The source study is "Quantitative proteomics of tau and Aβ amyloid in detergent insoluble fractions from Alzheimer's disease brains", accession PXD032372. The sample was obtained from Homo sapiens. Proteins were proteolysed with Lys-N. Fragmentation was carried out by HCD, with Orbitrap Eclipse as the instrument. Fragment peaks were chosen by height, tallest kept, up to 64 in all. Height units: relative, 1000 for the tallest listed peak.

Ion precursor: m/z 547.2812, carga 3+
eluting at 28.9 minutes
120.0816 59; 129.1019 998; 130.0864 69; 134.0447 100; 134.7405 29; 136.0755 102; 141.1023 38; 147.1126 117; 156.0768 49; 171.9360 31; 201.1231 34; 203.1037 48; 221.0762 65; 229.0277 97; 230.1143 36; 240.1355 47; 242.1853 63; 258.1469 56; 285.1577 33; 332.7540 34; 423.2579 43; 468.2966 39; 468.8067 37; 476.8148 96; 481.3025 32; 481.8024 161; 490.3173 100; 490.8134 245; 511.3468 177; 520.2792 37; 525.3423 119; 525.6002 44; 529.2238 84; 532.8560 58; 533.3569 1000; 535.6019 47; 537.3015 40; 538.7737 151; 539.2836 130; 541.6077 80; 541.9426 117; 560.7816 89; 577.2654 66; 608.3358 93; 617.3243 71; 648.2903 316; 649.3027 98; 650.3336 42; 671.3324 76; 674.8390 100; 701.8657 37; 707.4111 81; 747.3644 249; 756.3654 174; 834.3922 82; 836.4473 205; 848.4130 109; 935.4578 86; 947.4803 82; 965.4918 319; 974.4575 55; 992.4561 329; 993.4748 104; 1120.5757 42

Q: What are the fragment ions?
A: y1 +D at 134.0447; y2 +S at 221.0762; y5 +REA at 577.2654; y6 +A at 648.2903; y7 +V at 747.3644; y8 +T at 848.4130; y9 +S at 935.4578; y10 +G at 992.4561; y11 +K at 1120.5757; y11²⁺ at 560.7816; y12²⁺ +L at 617.3243; y13²⁺ +D at 674.8390; y14²⁺ +Y at 756.3654; b4 at 520.2792; y10-H2O at 974.4575; b13-NH3²⁺ at 701.8657; precursor-NH3³⁺ at 541.6077; imm Y at 136.0755; precursor-NH3³⁺ iso1 at 541.9426

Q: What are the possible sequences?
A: KYDLKGSTVAREASD 0.99
Probable second peptide in the scan: KEEVGQYLK (2+), giving y1 at 147.1126; b2 at 258.1469; y3 at 423.2579; y5 at 608.3358; b6 at 671.3324; y6 at 707.4111; y7 at 836.4473; b8 at 947.4803; y8 at 965.4918